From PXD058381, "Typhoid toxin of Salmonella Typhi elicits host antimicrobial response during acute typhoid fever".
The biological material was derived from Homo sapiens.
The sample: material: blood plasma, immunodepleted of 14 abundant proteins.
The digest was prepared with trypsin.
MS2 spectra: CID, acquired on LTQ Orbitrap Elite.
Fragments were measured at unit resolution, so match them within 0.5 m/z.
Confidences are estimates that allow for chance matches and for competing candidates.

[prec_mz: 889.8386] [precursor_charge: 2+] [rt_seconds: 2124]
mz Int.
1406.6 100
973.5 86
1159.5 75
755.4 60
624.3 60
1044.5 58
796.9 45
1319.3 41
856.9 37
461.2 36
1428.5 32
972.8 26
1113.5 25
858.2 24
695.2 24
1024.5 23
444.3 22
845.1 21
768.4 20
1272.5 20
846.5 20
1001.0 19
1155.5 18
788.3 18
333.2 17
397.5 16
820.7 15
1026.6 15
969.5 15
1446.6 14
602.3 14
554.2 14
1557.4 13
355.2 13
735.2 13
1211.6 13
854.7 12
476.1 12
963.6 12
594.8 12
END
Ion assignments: 333.2 y3, 461.2 y4, 624.3 y5, 755.4 y6, 973.5 y8, 1044.5 y9, 1159.5 y10, 1319.3 y11, 1406.6 y12, 768.4 y13^2, 796.9 y14^2, 854.7 y15^2, 735.2 b7, 1024.5 b10, 1155.5 b11, 1446.6 b13, 444.3 y4-17, 355.2 b4-18, 602.3 b6-18, 788.3 b8-18, 1428.5 b13-18, 1557.4 b14-18
Best hit: ADGESC[Carbamidomethyl]S[Formyl]ASMMYQEGK
P(correct): 90%
PTMs: carbamidomethylation on C6 and formylation on S7
Elemental formula: C69H107N19O30S3
Precursor error: +1.9 ppm
Protein: Antithrombin-III (SERPINC1, P01008)
Precursor neutral mass: 1777.663 Da